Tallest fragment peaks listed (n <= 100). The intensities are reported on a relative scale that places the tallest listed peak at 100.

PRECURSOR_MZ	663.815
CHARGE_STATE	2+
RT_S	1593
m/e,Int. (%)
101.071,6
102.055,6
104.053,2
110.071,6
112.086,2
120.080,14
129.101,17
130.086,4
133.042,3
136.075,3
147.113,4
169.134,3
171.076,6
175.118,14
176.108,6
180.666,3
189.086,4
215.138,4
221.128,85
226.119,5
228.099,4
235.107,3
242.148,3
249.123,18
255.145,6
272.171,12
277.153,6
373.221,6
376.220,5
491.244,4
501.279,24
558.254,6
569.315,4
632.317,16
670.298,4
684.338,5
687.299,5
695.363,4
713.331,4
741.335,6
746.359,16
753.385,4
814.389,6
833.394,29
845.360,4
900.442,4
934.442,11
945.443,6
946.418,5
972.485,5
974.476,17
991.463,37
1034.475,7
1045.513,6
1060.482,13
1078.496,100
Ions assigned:
- 175.118: y1 +R
- 272.171: y2 +P
- 373.221: y3 +T
- 501.279: y5 +GA
- 632.317: y6 +M
- 746.359: y7 +N
- 833.394: y8 +S
- 934.442: y9 +T
- 991.463: y10 +G
- 1078.496: y11 +S
- 249.123: b2 +TF
- 255.145: y2-NH3
- 1060.482: y11-H2O
- 221.128: a2
- 171.076: internal-TS-H2O
- 189.086: internal-TS
- 235.107: internal-FS
- 104.053: immonium M
- 112.086: immonium R-NH3
- 120.080: immonium F
Suggested sequence: TFSGTSNMGATPR, probability 90%
PTMs: none
Monoisotopic mass: 1325.6034 Da
Neutral mass: 1325.615 Da

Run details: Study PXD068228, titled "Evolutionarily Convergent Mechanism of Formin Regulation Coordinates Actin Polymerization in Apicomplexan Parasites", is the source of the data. The sample was prepared from Toxoplasma gondii ME49. Protein digestion was performed with trypsin. The data come from Orbitrap Eclipse.